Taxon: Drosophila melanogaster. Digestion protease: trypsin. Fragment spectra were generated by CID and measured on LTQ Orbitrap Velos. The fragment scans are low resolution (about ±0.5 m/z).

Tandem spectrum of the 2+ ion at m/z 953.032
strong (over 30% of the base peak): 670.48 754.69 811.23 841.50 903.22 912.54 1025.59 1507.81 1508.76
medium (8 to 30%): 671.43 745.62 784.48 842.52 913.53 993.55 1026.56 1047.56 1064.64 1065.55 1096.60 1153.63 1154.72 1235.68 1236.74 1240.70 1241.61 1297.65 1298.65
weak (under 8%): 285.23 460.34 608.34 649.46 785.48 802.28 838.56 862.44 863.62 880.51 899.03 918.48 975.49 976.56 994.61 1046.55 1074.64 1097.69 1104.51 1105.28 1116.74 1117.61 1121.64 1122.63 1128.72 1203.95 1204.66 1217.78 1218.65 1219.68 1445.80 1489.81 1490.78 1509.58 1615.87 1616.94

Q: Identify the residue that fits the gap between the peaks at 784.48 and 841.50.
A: It works out to 57.02, which fits glycine (G) (residue mass 57.02).

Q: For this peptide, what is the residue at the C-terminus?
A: Arginine, written R.

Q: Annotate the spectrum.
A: 460.34 is y4; 670.48 is y6; 784.48 is y7; 841.50 is y8; 912.54 is y9; 1025.59 is y10; 1096.60 is y11; 1153.63 is y12; 1240.70 is y13; 1297.65 is y14; 649.46 is y14++; 1507.81 is y16; 754.69 is y16++; 811.23 is y17++; 285.23 is b3; 608.34 is b6; 880.51 is b10; 993.55 is b11; 1064.64 is b12; 1121.64 is b13; 1235.68 is b14; 1445.80 is b16; 1615.87 is b18; 1489.81 is y16-H2O; 1490.78 is y16-NH3; 745.62 is y16-H2O++; 862.44 is b10-H2O; 863.62 is b10-NH3; 975.49 is b11-H2O; 1046.55 is b12-H2O; 1047.56 is b12-NH3; 1217.78 is b14-H2O; 1218.65 is b14-NH3; 671.43 is y6 isotope; 785.48 is y7 isotope; 842.52 is y8 isotope; 913.53 is y9 isotope; 994.61 is b11 isotope; 1026.56 is y10 isotope; 1065.55 is b12 isotope; 1097.69 is y11 isotope; 1122.63 is b13 isotope; 1154.72 is y12 isotope; 1219.68 is b14-NH3 isotope; 1236.74 is b14 isotope; 1241.61 is y13 isotope; 1298.65 is y14 isotope; 1508.76 is y16 isotope; 1616.94 is b18 isotope

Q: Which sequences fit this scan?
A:
  ANVLPLGSGALAGNPLGIDR (0.99)